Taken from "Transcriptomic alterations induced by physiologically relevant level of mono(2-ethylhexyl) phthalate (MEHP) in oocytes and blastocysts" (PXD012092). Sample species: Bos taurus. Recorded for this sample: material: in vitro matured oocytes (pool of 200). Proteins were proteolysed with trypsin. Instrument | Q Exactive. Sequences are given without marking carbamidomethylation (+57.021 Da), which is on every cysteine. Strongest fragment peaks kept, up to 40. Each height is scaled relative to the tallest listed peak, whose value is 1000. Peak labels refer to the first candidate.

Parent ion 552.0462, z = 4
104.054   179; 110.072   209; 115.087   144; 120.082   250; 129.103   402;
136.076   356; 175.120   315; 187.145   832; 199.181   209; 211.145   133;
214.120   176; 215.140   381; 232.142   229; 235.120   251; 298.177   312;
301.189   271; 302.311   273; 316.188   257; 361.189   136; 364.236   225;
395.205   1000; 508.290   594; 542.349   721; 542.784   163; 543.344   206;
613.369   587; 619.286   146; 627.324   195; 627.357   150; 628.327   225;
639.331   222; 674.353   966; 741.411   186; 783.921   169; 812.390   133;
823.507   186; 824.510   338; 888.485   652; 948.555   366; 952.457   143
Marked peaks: Imm-M 104.054, Imm-H 110.072, Imm-Y 136.076, y1 175.120, a2 199.181, y2 232.142, b3 364.236, y3 395.205, y4 508.290, int PHAPSE 619.286, b11 2+ 627.357, y5 639.331, b14 2+ 783.921, b8 948.555, y8 952.457
Call: LIHLN(deam)KIDPHAPSEMLYGR
Match confidence: 85%
Modifications: deamidation on N5
Molecular formula: C99H157N27O28S
Monoisotopic mass: 2204.1412 Da
Intensity explained: 35%
Bonds covered: 8 of 18
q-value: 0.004
From protein: Glutathione S-transferase LANCL1 (LANCL1, F1MVX2)
Residues: 137-155
Organism: Bos taurus
Residues whose order the peaks leave open: L1-H3, L4-D8, P9-A11, P12-E14